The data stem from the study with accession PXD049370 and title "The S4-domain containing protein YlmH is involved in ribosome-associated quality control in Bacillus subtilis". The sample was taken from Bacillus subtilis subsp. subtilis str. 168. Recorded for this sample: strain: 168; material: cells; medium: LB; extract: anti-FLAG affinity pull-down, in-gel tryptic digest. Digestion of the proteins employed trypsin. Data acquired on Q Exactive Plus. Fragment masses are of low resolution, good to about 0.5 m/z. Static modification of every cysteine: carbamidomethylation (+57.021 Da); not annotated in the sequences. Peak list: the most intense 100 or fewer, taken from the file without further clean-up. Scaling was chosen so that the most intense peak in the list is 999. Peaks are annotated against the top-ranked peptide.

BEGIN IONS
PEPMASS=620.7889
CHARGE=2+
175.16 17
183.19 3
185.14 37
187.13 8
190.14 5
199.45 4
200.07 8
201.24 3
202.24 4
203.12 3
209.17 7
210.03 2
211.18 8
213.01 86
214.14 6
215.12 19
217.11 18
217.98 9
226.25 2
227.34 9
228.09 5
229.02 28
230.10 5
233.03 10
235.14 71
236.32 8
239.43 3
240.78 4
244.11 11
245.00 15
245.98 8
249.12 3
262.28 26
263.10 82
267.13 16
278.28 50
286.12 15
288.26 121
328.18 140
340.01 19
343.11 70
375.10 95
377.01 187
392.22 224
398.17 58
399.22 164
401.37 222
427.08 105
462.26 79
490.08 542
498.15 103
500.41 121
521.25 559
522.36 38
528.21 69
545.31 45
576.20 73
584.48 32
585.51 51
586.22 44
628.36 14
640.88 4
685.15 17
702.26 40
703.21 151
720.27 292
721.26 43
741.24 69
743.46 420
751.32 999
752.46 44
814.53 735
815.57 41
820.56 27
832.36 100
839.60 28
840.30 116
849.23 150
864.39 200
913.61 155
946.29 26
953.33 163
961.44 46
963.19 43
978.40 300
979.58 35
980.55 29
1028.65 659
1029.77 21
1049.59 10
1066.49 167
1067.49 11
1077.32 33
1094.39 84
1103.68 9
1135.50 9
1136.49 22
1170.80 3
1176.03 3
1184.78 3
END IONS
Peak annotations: y2 +MK at 278.28, y3 +N at 392.22, y4 +E at 521.25, y6 +MV at 751.32, y7 +L at 864.39, y8 +N at 978.40, b2 +DF at 263.10, b3 +N at 377.01, b4 +L at 490.08, b6 +MV at 720.27, b7 +E at 849.23, b8 +N at 963.19, b9 +M at 1094.39, y3-NH3 at 375.10, y8-NH3 at 961.44, b6-H2O at 702.26, b6-NH3 at 703.21, b7-NH3 at 832.36, b8-NH3 at 946.29, b9-NH3 at 1077.32, a2 at 235.14, a4 at 462.26, a9 at 1066.49, y4 isotope at 522.36, b6 isotope at 721.26, y6 isotope at 752.46, y8 isotope at 979.58
Rank 1: DFNLMVENMK
Confidence: 0.99
Runners-up: none found
Calculated monoisotopic mass: 1239.5628 Da
Precursor error: +0.4 ppm
Matched intensity: 51%
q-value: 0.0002
Protein match: Methyl-accepting chemotaxis protein McpC (mcpC, P54576)
Residues: 337-346
Taxon: Bacillus subtilis
Neutral mass: 1239.563 Da
Order not fixed by the main ion series: D1-F2, M5-V6